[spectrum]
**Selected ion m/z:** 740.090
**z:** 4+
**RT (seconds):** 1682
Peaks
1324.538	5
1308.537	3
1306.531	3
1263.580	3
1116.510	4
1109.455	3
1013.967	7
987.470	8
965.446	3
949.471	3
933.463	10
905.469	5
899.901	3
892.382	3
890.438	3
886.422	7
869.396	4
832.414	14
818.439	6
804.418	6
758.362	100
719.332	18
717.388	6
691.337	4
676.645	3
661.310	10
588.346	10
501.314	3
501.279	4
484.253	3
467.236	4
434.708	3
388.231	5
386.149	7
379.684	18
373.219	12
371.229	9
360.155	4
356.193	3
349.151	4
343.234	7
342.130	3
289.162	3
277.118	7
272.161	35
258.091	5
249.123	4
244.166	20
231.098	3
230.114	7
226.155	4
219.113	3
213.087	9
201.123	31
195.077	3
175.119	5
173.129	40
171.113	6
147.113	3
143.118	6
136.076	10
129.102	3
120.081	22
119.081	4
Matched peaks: 175.119 [y_1 +R] | 373.219 [y_3 +PT] | 501.279 [y_4 +Q] | 661.310 [y_5 +C[Carbamidomethyl]] | 758.362 [y_6 +P] | 379.684 [y_6^2] | 886.422 [y_7 +Q] | 987.470 [y_8 +T] | 1116.510 [y_9 +E] | 1263.580 [y_10 +F] | 869.396 [y_15^2] | 201.123 [b_2 +SI] | 272.161 [b_3 +A] | 371.229 [b_4 +V] | 356.193 [y_3-17] | 484.253 [y_4-17] | 434.708 [y_7-18^2] | 173.129 [a_2] | 244.166 [a_3] | 343.234 [a_4] | 143.118 [internal AV-28] | 171.113 [internal AV] | 213.087 [internal ET-18] | 219.113 [internal AF] | 230.114 [internal TQ] | 231.098 [internal ET] | 249.123 [internal FE-28] | 258.091 [internal PC[Carbamidomethyl]] | 277.118 [internal FE] | 349.151 [internal YGQ] | 386.149 [internal QPC[Carbamidomethyl]] | 120.081 [F immonium] | 136.076 [Y immonium]
Proposed peptide: SIAVYGQYGGHSC[Carbamidomethyl]VGSAFETQPC[Carbamidomethyl]QPTR
Match probability: 99%
Mods: carbamidomethylation on C13 and carbamidomethylation on C23
Explained intensity: 73%
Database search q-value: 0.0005
Neutral mass: 2956.331 Da
Residues the ladder does not order: S1-I2, Y5-S12, C13-A17, P25-T26

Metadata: The proteins had been digested by trypsin. MS instrument: Q Exactive.